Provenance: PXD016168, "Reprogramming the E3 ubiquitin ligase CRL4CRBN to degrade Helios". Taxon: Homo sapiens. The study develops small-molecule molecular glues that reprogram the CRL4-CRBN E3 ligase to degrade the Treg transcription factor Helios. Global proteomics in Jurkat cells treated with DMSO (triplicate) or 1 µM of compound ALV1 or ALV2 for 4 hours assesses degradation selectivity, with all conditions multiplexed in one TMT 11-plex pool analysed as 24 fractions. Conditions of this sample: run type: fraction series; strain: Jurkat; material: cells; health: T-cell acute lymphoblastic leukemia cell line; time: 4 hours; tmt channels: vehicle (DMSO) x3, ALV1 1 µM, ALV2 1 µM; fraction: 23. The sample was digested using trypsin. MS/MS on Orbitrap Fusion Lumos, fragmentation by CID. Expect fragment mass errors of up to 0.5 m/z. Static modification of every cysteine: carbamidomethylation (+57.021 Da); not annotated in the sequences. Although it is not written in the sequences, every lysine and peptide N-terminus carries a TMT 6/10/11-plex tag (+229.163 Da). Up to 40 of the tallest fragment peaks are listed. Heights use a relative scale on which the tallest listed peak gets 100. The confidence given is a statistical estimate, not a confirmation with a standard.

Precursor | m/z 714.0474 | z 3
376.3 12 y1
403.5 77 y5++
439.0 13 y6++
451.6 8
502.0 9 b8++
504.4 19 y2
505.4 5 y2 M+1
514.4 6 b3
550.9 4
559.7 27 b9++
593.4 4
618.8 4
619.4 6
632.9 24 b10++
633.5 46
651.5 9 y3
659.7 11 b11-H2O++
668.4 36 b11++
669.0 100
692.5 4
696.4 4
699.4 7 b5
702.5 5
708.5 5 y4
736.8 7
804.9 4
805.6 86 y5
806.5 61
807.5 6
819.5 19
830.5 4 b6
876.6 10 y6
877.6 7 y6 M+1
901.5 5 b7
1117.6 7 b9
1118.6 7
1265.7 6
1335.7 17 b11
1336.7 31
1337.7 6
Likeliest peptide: NAVGQMATDFAPGFQK - 0.99
PTMs: only the fixed ones | Theoretical neutral mass: 2139.1189 Da | Matched intensity: 54% | Cleavages seen: 12 of 15 | Observed mass: 2139.120 Da | Cleavage: one end was not made by the enzyme | Stretches of unproven order: N1-V3, G4-Q5